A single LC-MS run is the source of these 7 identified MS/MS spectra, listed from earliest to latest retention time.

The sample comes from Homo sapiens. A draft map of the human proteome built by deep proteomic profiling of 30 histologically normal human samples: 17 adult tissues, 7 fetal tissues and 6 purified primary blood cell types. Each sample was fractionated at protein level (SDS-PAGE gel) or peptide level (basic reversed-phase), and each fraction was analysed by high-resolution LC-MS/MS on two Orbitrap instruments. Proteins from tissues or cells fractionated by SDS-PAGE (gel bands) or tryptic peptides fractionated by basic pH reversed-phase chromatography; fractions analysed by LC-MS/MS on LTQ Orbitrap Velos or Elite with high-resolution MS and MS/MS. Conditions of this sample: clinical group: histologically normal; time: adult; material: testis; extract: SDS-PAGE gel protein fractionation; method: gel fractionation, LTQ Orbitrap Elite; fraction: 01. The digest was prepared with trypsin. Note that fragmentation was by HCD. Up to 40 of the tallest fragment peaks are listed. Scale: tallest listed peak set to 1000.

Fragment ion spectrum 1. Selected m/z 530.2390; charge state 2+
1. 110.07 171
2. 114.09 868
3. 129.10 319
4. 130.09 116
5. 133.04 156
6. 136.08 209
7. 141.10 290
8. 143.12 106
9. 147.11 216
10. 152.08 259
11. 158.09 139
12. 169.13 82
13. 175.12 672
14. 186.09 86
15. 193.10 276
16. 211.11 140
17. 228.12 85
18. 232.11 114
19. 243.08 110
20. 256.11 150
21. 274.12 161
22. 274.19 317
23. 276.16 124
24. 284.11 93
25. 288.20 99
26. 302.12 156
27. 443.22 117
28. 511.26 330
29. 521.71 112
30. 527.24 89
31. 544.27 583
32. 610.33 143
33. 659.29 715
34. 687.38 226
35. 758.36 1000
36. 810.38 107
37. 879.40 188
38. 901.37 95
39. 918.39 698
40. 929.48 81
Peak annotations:
- 110.07: imm(H)
- 114.09: a1+
- 133.04: imm(C(cam))
- 158.09: y1-NH3+
- 175.12: y1+
- 274.12: a2+
- 284.11: b2-H2O+
- 302.12: b2+
- 443.22: y3+
- 527.24: y4-NH3+
- 544.27: y4+
- 659.29: y5+
- 758.36: y6+
- 901.37: y7-NH3+
- 918.39: y7+
Match: (+42.01)-VC(+57.02)VDTHMR (99%)

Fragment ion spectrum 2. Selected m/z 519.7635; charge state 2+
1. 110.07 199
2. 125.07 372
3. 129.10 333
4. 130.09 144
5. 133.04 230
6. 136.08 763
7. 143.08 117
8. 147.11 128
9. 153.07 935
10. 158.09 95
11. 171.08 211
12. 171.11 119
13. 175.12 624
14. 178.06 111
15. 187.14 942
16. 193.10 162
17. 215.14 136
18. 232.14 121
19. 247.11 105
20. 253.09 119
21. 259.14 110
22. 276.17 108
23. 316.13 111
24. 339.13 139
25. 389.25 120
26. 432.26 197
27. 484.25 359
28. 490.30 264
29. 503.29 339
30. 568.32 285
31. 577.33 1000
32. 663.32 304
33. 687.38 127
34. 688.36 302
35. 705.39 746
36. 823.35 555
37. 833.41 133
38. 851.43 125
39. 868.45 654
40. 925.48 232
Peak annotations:
- 136.08: imm(Y)
- 143.08: a2+
- 153.07: b2-H2O+
- 158.09: y1-NH3+
- 171.08: b2+
- 175.12: y1+
- 187.14: internal-TL-CO
- 215.14: internal-TL
- 259.14: y2-NH3+
- 276.17: y2+
- 316.13: b3-H2O+
- 389.25: y3+
- 490.30: y4+
- 577.33: y5+
- 687.38: y6-H2O+
- 688.36: y6-NH3+
- 705.39: y6+
- 851.43: y7-NH3+
- 868.45: y7+
- 925.48: y8+
Match: (+42.01)-AGYQSTLTR (99%)

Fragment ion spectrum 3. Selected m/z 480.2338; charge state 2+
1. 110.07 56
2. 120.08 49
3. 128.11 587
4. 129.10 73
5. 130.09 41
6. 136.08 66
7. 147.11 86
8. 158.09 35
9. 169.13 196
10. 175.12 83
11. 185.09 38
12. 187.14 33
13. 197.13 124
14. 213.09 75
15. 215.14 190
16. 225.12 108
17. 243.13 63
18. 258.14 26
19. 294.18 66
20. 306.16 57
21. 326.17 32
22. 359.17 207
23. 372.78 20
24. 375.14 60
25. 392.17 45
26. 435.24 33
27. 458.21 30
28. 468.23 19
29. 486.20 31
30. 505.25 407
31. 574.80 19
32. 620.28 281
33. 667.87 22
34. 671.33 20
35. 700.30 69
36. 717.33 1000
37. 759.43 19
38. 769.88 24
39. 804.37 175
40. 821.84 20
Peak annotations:
- 128.11: a1+
- 158.09: y1-NH3+
- 175.12: y1+
- 185.09: internal-SP
- 213.09: internal-PD
- 215.14: a2+
- 225.12: b2-H2O+
- 243.13: b2+
- 326.17: internal-PDL
- 359.17: y6++
- 375.14: y3-NH3+
- 392.17: y3+
- 486.20: internal-PDLC(+57.02)
- 505.25: y4+
- 620.28: y5+
- 700.30: y6-NH3+
- 717.33: y6+
- 804.37: y7+
Match: (+42.01)-ISPDLC(+57.02)GR (99%)

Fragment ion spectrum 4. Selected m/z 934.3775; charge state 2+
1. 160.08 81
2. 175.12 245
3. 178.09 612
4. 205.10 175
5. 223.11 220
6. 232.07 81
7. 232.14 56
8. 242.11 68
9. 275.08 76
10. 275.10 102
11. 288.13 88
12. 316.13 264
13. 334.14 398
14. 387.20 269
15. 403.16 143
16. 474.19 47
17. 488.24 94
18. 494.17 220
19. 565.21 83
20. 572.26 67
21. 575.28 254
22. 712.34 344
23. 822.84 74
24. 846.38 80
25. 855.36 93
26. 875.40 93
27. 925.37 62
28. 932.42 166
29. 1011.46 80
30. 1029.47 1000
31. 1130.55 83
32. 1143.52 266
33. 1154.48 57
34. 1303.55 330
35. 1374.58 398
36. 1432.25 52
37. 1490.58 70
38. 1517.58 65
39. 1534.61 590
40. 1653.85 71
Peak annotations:
- 175.12: y1+
- 178.09: a1+
- 232.07: internal-C(+57.02)A
- 275.08: internal-C(+57.02)N
- 316.13: b2-H2O+
- 334.14: b2+
- 387.20: y3+
- 488.24: y4+
- 494.17: b3+
- 565.21: b4+
- 572.26: y10++
- 575.28: y5+
- 712.34: y6+
- 822.84: y14-H2O++
- 875.40: y7+
- 925.37: parent-H2O++
- 932.42: y8+
- 1011.46: y9-H2O+
- 1029.47: y9+
- 1143.52: y10+
- 1303.55: y11+
- 1374.58: y12+
- 1517.58: y13-NH3+
- 1534.61: y13+
Match: (+42.01)-YQC(+57.02)AC(+57.02)NPGYHSTPDR (99%)

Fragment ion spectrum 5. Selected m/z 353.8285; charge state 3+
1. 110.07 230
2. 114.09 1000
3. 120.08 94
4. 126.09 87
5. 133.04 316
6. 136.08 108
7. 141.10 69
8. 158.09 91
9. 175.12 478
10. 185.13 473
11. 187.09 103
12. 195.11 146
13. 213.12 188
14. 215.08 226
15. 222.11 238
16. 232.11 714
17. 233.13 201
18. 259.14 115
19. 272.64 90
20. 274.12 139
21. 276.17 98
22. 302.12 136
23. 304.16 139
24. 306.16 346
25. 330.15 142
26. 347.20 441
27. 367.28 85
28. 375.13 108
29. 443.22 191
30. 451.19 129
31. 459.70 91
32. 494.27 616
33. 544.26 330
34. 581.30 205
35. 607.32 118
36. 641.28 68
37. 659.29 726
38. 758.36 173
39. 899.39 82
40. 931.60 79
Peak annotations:
- 110.07: imm(H)
- 114.09: a1+
- 133.04: imm(C(cam))
- 158.09: y1-NH3+
- 175.12: y1+
- 222.11: y3++
- 272.64: y4++
- 274.12: a2+
- 302.12: b2+
- 306.16: y2+
- 330.15: y5++
- 375.13: internal-C(+57.02)VD
- 443.22: y3+
- 451.19: y7-NH3++
- 459.70: y7++
- 544.26: y4+
- 641.28: y5-H2O+
- 659.29: y5+
- 758.36: y6+
Match: (+42.01)-VC(+57.02)VDTHMR (99%)

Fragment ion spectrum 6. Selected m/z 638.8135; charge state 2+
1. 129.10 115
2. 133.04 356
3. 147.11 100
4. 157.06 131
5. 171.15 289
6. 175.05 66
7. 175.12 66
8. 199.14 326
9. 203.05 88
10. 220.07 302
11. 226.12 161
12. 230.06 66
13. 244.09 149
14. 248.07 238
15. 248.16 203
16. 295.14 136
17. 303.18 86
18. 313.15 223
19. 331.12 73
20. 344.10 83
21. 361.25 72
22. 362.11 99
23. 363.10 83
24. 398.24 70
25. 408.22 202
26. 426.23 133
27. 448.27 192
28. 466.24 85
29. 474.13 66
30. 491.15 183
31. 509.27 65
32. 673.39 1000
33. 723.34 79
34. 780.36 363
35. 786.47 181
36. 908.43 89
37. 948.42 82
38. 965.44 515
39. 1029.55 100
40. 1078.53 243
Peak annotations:
- 129.10: y1-H2O+
- 133.04: a1+
- 147.11: y1+
- 220.07: a2+
- 226.12: internal-PQ
- 230.06: b2-H2O+
- 244.09: internal-NQ(+0.98)
- 248.07: b2+
- 248.16: y2+
- 295.14: internal-PQS-H2O
- 313.15: internal-PQS
- 331.12: internal-SNQ(+0.98)
- 344.10: b3-H2O+
- 361.25: y3+
- 362.11: b3+
- 426.23: internal-LPQS
- 448.27: y4+
- 474.13: b4-NH3+
- 491.15: b4+
- 673.39: y6+
- 786.47: y7+
- 1029.55: y9+
Match: C(+57.02)SNQ(+0.98)LPQSITK (95%); alternatively C(+57.02)SN(+0.98)QLPQSITK (5%)
Too few site-determining ions to place the modification firmly.

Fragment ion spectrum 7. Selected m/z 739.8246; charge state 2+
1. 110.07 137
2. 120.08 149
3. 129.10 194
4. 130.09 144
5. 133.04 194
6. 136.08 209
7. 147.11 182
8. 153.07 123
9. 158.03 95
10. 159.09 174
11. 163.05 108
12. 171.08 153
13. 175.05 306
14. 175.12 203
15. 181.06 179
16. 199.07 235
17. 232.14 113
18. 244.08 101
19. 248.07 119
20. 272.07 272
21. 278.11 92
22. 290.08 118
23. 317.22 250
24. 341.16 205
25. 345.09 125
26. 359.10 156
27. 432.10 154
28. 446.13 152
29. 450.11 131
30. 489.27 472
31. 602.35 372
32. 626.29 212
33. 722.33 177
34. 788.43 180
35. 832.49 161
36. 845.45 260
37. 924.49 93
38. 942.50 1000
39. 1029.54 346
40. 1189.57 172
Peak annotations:
- 129.10: y1-H2O+
- 130.09: y1-NH3+
- 133.04: imm(C(cam))
- 147.11: y1+
- 159.09: imm(W)
- 175.05: a1+
- 248.07: internal-SC(+57.02)
- 272.07: b2-H2O+
- 290.08: b2+
- 317.22: y3+
- 341.16: internal-PGW
- 432.10: b3-H2O+
- 450.11: b3+
- 489.27: y5+
- 602.35: y6+
- 626.29: internal-PGWIGD
- 788.43: y7+
- 845.45: y8+
- 924.49: y9-H2O+
- 942.50: y9+
- 1029.54: y10+
- 1189.57: y11+
Match: (+42.01)-C(+57.02)SC(+57.02)SPGWIGDGIK (99%)